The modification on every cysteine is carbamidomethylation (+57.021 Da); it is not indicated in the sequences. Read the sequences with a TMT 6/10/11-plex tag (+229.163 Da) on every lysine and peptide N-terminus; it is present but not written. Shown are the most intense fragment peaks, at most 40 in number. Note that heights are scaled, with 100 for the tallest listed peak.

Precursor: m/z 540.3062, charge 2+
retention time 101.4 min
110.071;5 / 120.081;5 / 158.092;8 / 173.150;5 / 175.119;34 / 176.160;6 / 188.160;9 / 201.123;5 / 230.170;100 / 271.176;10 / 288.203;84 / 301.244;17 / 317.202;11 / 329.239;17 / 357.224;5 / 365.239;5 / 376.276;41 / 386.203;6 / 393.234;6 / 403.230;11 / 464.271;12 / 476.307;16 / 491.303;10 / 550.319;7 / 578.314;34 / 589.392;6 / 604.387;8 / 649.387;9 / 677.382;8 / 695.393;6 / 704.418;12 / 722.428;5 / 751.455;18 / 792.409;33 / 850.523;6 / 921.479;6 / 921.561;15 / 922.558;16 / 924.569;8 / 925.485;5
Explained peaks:
* 175.119 = y1 +R
* 288.203 = y2 +I
* 403.230 = y3 +D
* 464.271 = b2 +FS
* 578.314 = b3 +N
* 677.382 = b4 +V
* 792.409 = b5 +D
* 158.092 = y1-NH3
* 271.176 = y2-NH3
* 386.203 = y3-NH3
* 550.319 = a3
* 649.387 = a4
* 120.081 = imm F
* 230.170 = whole tag
Potential peptides:
1) FSNVDIR (confidence 0.98)
Molecular formula: C45[13C]4H79N12[15N]O14 | Matched intensity: 57% | Cleavages seen: 5 of 6 | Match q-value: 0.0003 | Source protein: Small ribosomal subunit protein uS9 (A0A8D1BKS1) | Protein positions: 63-69 | Residues the ladder does not order: F1-S2

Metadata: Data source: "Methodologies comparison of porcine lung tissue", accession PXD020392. The specimen is from Sus scrofa domesticus. Conditions of this sample: material: lung tissue; tmt mix: control and hydrogen sulfide inhalation lung samples; fraction: fraction 4. Proteolytic enzyme: trypsin. Note that the data were acquired on Orbitrap Fusion Lumos with HCD fragmentation.